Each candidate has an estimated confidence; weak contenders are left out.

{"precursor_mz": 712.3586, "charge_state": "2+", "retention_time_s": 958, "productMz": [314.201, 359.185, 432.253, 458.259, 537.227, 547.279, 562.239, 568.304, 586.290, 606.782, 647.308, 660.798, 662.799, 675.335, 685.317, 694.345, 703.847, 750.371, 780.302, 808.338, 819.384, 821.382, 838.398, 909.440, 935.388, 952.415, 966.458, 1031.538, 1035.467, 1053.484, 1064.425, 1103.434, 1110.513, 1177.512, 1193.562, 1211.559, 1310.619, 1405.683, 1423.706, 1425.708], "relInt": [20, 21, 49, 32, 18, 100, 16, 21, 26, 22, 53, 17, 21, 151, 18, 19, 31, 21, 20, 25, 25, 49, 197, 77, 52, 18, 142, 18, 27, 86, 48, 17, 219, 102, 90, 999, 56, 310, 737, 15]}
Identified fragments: b3+ at 314.20, y4+ at 432.25, b5+ at 458.26, y5+ at 547.28, b7-H2O+ at 568.30, y13-NH3++ at 647.31, y6+ at 675.34, parent-NH3++ at 703.85, y7-NH3+ at 821.38, y7+ at 838.40, y8+ at 909.44, y9+ at 966.46, y10-H2O+ at 1035.47, y10+ at 1053.48, y11+ at 1110.51, y12-H2O+ at 1193.56, y12+ at 1211.56, y13+ at 1310.62, parent+ at 1423.71
Best hit: IVTGSGAYQDGSLR (prob. 99%)
Monoisotopic mass: 1422.7103 Da; Backbone bonds with an ion: 10 of 13; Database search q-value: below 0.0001; Protein match: DNA damage-binding protein 1 (PDIGIT_LOCUS5525, A0A9W4UAK7); Neutral mass: 1422.703 Da

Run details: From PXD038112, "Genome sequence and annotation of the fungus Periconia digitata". Species of origin: Periconia digitata. Experimental condition: strain: Y3 (CNCM I-4278); material: mycelium. Digested with trypsin. Measured on timsTOF Pro.